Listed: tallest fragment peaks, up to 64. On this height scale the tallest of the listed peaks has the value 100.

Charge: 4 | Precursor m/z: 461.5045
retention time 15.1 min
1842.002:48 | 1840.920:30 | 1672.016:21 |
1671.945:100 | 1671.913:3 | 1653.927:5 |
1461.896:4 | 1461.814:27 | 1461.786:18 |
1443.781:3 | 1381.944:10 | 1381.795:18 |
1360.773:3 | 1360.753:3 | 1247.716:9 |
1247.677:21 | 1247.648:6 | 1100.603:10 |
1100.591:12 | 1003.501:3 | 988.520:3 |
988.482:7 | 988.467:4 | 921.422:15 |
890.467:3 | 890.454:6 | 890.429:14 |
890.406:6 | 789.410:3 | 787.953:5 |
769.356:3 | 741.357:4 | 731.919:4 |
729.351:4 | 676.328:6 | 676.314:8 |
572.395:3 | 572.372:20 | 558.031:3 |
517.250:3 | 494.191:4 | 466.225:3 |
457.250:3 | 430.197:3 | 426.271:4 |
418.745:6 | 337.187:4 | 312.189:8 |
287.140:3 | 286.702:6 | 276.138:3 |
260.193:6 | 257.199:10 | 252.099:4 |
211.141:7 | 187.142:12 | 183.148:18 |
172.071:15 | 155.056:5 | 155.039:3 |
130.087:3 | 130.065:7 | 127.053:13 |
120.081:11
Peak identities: 1671.945 -> y14+, 1461.814 -> y12+, 1247.677 -> y10+, 572.372 -> y5+, 172.071 -> b2+, 120.081 -> F immonium, 1100.603 -> y9+, 312.189 -> internal PIT, 260.193 -> y2+, 676.328 -> b12-NH3++, 1653.927 -> y14-H2O+, 787.953 -> y13++, 426.271 -> internal PSKI, 252.099 -> b3-NH3+, 1443.781 -> y12-H2O+, 466.225 -> b5-NH3+, 1360.753 -> y11+, 130.087 -> y1-NH3+, 457.250 -> precursor-NH3++++
ID: GNPITIFQERDPSKIK (99%)
Mods: none
Calculated mass: 1841.9999 Da
Share of listed intensity explained: 40%
Backbone bonds with an ion: 8 of 15
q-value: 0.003
From protein: Glyceraldehyde-3-phosphate dehydrogenase (GAPDH, P04406)
Protein's organism: Homo sapiens
Neutral mass: 1841.989 Da

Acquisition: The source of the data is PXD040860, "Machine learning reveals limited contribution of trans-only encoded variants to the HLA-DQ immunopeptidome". Organism of origin: Homo sapiens. The sample: run type: fraction series; strain: IHW09072; material: HLA-homozygous B lymphoblastoid cells; medium: RPMI with 15% fetal bovine serum and sodium pyruvate; extract: HLA-DQ-bound peptides (SPVL3 antibody affinity eluate); fraction: RP-HPLC fraction 21. Digestion: none; peptides measured without protease treatment. The instrument was TripleTOF 5600.